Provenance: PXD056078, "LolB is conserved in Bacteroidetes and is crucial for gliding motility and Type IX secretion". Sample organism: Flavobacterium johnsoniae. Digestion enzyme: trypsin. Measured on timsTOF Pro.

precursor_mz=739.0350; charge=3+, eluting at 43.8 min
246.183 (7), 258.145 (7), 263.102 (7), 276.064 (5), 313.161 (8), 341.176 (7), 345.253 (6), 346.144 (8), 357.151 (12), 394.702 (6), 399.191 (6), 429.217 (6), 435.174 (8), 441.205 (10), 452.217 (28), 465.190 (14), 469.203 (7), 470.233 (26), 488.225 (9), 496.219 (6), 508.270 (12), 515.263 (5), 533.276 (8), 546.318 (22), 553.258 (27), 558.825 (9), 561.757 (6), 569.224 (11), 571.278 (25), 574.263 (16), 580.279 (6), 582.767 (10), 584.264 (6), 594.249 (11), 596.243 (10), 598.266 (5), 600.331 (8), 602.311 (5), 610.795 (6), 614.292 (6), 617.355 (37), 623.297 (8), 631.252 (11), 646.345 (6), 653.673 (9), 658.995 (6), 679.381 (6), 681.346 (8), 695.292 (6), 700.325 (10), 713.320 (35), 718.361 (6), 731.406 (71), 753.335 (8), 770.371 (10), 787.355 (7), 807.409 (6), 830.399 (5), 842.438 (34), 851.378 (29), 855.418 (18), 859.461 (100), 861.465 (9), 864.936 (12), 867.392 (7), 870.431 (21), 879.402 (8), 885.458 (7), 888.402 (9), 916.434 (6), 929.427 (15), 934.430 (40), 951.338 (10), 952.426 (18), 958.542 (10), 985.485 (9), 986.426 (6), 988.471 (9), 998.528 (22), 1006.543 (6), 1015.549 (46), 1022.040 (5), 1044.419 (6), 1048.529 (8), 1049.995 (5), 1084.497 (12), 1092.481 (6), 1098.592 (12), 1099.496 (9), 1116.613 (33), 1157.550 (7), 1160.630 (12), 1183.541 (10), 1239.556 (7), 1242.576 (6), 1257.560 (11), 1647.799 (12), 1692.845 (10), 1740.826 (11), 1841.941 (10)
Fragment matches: 246.183: y2+ +VK, 345.253: y3+ +V, 546.318: y5+ +SN, 617.355: y6+ +A, 731.406: y7+ +N, 859.461: y8+ +Q, 958.542: y9+ +V, 1015.549: y10+ +G, 1116.613: y11+ +T, 851.378: b8+, 952.426: b9+ +T, 1099.496: b10+ +F, 1257.560: b12+ +TG, 600.331: y6-NH3+, 842.438: y8-NH3+, 998.528: y10-NH3+, 1098.592: y11-H2O+, 855.418: y16-H2O++, 470.233: b5-H2O+, 571.278: b6-H2O+, 934.430: b9-H2O+, 1239.556: b12-H2O+, 258.145: internal-TGV, 263.102: internal-FD
ID: EGSTLTFDTFTGVQNASNVVK 0.99
Modifications: none
Mass error: +1.2 ppm
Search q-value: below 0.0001
Measured neutral mass: 2214.083 Da
Residues the ladder does not order: E1-D8, S17-N18, V20-K21